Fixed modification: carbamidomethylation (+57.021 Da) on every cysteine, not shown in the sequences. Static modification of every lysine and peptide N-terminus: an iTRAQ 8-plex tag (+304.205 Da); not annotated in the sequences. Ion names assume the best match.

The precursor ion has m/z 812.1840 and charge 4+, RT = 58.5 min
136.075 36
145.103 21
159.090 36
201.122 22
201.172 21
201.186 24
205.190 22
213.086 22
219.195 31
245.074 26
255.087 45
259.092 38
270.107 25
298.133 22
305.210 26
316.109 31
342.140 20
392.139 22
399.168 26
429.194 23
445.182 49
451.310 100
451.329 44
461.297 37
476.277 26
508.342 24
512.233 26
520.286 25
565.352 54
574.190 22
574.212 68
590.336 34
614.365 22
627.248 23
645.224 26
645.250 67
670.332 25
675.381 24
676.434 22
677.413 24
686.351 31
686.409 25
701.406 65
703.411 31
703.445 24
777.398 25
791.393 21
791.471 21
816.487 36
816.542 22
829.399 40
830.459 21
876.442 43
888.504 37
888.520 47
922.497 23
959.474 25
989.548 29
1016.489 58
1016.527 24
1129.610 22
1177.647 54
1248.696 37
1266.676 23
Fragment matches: y1 at 451.310, y9 at 1177.647, y3 at 565.352, b9-18 at 1248.696, Imm-Y at 136.075, b5 at 816.487, b3 at 590.336, b4 at 703.411, tag ion at 305.210, y2 at 508.342, b9 at 1266.676
Candidates:
#1 AVDLLYDTALISSGFTPDSPAELGGK (prob. 0.60)

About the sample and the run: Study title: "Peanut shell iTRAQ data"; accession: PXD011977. The sample is from Arachis hypogaea. Conditions of this sample: run type: fraction series; material: shell; extract: high-pH reversed-phase peptide fraction; itraq channels: mixed treatment conditions. Digestion was done with trypsin. MS/MS acquired on TripleTOF 5600.